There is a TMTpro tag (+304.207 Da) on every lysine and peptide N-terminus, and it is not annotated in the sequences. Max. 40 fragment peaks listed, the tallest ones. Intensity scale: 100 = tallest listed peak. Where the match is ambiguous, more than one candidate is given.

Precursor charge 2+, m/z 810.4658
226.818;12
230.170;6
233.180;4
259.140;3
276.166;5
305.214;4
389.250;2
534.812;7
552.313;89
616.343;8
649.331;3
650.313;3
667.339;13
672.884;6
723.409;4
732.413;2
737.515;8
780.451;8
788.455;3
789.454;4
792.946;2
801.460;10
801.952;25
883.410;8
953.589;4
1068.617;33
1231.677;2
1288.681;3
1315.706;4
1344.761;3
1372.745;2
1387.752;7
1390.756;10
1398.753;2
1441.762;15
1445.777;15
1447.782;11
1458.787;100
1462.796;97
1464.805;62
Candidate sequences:
  KSEDYLTR	99%
Calculated mass: 1618.9176 Da; Error: -0.3 ppm; Matched intensity: 39%; Cleavages seen: 6 of 7; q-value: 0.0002; From protein: Small ribosomal subunit protein uS9 (rpsI, Q6MQH4); Taxon: Bdellovibrio bacteriovorus; Order not shown by the fragments: S2-E3
Explained peaks: 259.140 [y2-NH3] | 276.166 [y2] | 305.214 [intact tag] | 389.250 [y3] | 534.812 [b4++] | 552.313 [y4] | 616.343 [b5++] | 649.331 [y5-H2O] | 650.313 [y5-NH3] | 667.339 [y5] | 672.884 [b6++] | 723.409 [b7++] | 737.515 [b1] | 801.460 [parent-H2O++] | 801.952 [parent-NH3++] | 883.410 [y7] | 953.589 [b3] | 1068.617 [b4] | 1231.677 [b5] | 1344.761 [b6]

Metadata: The sample was sourced from Bdellovibrio bacteriovorus HD100. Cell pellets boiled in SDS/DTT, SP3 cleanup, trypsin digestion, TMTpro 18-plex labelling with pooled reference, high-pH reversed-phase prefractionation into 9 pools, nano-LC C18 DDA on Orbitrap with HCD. Sample conditions: strain: HD100 and K-12 MG1655; material: cell pellet; genotype: wild type; medium: Ca/HEPES buffer. The enzyme used for digestion was trypsin. Instrument for these spectra: Orbitrap Fusion Lumos.